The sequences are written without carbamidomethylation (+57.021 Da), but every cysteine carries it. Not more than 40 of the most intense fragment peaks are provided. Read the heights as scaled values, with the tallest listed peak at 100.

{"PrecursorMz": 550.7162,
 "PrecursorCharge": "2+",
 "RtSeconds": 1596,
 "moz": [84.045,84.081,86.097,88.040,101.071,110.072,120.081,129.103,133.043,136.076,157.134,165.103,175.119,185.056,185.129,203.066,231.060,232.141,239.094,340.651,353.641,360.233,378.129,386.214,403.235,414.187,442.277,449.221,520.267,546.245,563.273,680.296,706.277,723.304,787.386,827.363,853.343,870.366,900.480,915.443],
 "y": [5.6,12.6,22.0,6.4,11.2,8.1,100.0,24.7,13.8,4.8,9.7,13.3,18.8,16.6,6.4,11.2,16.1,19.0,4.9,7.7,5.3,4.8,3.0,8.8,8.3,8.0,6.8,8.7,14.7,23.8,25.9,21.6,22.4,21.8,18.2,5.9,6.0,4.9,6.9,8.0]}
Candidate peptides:
1. DDFCCK[+43.0058]GR 0.85
2. other 0.15
PTMs: carbamylation on K6 | Mass error: +0.3 ppm | Explained intensity: 56% | Backbone bonds with an ion: 6 of 7 | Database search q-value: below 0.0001 | Taxon: Dreissena polymorpha | Observed mass: 1099.418 Da
Explained peaks: 175.12 -> y1, 232.14 -> y2, 403.24 -> y3, 563.27 -> y4, 723.30 -> y5, 870.37 -> y6, 231.06 -> b2, 378.13 -> b3, 386.21 -> y3-NH3, 546.25 -> y4-NH3, 706.28 -> y5-NH3, 353.64 -> y5-NH3++, 853.34 -> y6-NH3, 88.04 -> a1, 203.07 -> a2, 120.08 -> imm(F), 133.04 -> imm(C(cam))

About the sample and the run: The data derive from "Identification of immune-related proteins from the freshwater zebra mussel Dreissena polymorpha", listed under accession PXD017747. The sample originates from Dreissena polymorpha. For digestion, trypsin was used. Instrument | Q Exactive HF.